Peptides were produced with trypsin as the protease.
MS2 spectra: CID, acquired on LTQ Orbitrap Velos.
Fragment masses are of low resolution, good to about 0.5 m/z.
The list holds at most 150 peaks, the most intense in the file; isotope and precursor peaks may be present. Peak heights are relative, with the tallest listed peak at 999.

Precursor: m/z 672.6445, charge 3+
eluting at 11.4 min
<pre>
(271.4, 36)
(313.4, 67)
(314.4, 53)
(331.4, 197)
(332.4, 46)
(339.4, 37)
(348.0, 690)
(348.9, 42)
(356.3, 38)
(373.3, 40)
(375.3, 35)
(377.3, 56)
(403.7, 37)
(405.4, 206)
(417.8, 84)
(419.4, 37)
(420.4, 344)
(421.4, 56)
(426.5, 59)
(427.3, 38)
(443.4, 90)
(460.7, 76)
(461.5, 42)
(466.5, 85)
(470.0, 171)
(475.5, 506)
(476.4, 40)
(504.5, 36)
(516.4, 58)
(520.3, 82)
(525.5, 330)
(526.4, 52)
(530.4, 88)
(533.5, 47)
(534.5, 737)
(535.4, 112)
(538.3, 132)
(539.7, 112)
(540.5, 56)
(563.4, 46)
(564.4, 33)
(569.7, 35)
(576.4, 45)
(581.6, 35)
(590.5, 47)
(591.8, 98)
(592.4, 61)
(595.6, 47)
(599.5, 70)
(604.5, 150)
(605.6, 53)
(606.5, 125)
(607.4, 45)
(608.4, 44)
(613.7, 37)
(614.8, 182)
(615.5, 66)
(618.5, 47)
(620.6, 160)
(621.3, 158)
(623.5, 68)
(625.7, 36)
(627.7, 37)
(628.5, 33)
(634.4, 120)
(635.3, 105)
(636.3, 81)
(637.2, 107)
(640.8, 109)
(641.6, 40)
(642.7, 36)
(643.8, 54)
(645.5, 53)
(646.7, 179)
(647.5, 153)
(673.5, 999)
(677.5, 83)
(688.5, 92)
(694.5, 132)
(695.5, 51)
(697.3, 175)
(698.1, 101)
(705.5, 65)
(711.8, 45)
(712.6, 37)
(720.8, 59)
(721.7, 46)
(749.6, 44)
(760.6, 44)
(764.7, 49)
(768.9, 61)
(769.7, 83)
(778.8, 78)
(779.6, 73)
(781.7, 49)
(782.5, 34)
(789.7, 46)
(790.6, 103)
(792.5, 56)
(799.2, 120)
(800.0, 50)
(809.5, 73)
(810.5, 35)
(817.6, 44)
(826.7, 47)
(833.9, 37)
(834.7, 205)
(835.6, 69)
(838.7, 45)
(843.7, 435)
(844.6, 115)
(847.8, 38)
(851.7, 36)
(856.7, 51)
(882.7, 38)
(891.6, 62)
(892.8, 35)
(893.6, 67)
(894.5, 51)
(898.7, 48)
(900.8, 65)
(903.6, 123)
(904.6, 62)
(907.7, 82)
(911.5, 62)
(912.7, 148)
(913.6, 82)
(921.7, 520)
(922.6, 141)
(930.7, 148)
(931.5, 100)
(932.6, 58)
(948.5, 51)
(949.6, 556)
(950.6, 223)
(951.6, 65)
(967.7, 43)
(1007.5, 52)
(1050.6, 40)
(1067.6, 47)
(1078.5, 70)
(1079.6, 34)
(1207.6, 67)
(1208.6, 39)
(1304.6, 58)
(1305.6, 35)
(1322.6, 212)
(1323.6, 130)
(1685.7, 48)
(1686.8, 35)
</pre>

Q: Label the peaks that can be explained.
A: 331.4 y2, 348.0 y5++, 405.4 y6++, 417.8 b4++, 420.4 b1, 421.4 b1 M+1, 470.0 y7++, 475.5 b5++, 525.5 y8-H2O++, 534.5 y8++, 576.4 b2, 591.8 y9++, 604.5 b7++, 623.5 y4, 647.5 y10-H2O++, 677.5 a3 or y5-NH3, 688.5 b9-H2O++ or b3-NH3, 694.5 y5, 695.5 y5 M+1, 697.3 b9++, 705.5 b3, 720.8 y11++, 778.8 b10++, 792.5 y6-NH3, 799.2 y12++, 809.5 y6, 810.5 y6 M+1, 834.7 b4 or b11-H2O++, 843.7 b11++, 912.7 b12-H2O++, 921.7 b12++, 949.6 b5, 950.6 b5 M+1, 1067.6 y8, 1078.5 b6, 1079.6 b6 M+1, 1207.6 b7, 1208.6 b7 M+1, 1322.6 b8, 1323.6 b8 M+1, 1685.7 b11, 1686.8 b11 M+1

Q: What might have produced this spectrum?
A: (itraq8)-DREEDEEDAYERR
Probability: 99%

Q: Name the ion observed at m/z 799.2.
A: m/z 799.2 is identified as y12++, representing the last 12 residues (REEDEEDAYERR), charge 2+.

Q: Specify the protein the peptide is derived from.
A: RNA-binding protein 25 (Rbm25, A0A8I6GMR5, Rattus norvegicus), residues 444 to 456; the same sequence is also encoded elsewhere (other genes: 3).

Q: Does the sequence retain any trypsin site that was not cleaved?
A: The peptide has 2, after R2 and R12.